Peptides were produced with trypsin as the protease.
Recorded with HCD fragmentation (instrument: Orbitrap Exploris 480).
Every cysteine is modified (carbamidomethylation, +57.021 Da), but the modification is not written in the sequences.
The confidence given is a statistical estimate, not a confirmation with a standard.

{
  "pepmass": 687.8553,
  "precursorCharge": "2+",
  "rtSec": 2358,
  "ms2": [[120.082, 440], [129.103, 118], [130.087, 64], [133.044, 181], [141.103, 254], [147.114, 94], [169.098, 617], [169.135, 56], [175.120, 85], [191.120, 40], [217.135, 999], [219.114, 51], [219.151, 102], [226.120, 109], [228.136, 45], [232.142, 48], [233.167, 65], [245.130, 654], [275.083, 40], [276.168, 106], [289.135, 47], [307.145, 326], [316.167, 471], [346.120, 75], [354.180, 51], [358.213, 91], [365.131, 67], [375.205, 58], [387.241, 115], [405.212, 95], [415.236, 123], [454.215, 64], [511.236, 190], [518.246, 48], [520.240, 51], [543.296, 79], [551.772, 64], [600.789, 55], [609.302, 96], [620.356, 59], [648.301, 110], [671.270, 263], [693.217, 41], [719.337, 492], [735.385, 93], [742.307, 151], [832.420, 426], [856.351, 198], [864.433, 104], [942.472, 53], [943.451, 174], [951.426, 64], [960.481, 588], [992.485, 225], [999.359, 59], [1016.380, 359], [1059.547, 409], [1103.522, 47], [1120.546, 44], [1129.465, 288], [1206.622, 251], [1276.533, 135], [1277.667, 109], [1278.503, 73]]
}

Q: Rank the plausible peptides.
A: PAFVQIAQDETR
Confidence: 99%

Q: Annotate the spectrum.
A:
imm F 120.082
a2 141.103
b2 169.098
y1 175.120
internal AF-CO 191.120
internal AF 219.114
internal VQ 228.136
y2 276.168
b3 316.167
internal FVQ 375.205
a4 387.241
y3 405.212
b4 415.236
y4 520.240
b5 543.296
y5 648.301
y6 719.337
y7 832.420
y8-H2O 942.472
y8-NH3 943.451
y8 960.481
y9 1059.547
y10 1206.622
y11 1277.667

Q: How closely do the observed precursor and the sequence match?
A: The calculated m/z is 687.8542, so the error is +1.5 ppm.

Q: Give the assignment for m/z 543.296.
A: The peak at m/z 543.296 is b5: the first 5 residues (PAFVQ), charge 1+.